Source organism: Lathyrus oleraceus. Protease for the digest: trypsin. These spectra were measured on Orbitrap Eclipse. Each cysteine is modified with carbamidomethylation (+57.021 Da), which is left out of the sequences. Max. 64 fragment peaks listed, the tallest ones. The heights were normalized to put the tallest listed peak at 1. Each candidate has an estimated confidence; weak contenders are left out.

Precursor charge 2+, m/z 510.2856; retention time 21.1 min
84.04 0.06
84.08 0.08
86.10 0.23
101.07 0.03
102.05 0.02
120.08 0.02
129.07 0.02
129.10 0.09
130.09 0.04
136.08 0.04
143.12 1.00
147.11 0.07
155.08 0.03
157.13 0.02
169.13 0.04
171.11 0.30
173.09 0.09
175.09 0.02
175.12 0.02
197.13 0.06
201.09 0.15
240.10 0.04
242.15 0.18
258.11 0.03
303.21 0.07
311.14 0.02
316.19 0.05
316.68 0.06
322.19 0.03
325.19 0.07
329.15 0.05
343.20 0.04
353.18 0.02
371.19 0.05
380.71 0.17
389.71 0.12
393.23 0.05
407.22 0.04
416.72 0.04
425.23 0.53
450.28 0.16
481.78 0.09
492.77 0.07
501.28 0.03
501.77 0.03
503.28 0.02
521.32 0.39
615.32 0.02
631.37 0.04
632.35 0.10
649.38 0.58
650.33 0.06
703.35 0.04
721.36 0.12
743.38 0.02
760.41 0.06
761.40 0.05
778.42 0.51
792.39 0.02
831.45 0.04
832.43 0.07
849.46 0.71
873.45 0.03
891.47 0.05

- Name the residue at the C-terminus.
  K, that is, lysine.

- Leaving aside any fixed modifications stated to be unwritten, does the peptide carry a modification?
  No, nothing to report.

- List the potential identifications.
  GLAEQAFRK
Chance of being right: 99%

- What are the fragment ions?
  147.11,y1
303.21,y2
450.28,y3
521.32,y4
649.38,y5
325.19,y5^2
778.42,y6
389.71,y6^2
849.46,y7
425.23,y7^2
481.78,y8^2
171.11,b2
242.15,b3
371.19,b4
873.45,b8
129.10,y1-18
130.09,y1-17
632.35,y5-17
316.68,y5-17^2
760.41,y6-18
761.40,y6-17
380.71,y6-18^2
831.45,y7-18
832.43,y7-17
416.72,y7-17^2
353.18,b4-18
143.12,a2
343.20,a4
501.28,parent-18^2
501.77,parent-17^2
173.09,internal AE-28
201.09,internal AE
240.10,internal EQ-18
258.11,internal EQ
311.14,internal AEQ-18
329.15,internal AEQ
84.04,imm(E-18)
84.08,imm(K-17)
86.10,imm(L/I)
101.07,imm(Q)
102.05,imm(E)
120.08,imm(F)

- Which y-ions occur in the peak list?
  y1, y2, y3, y4, y5, y6, y7 and y8.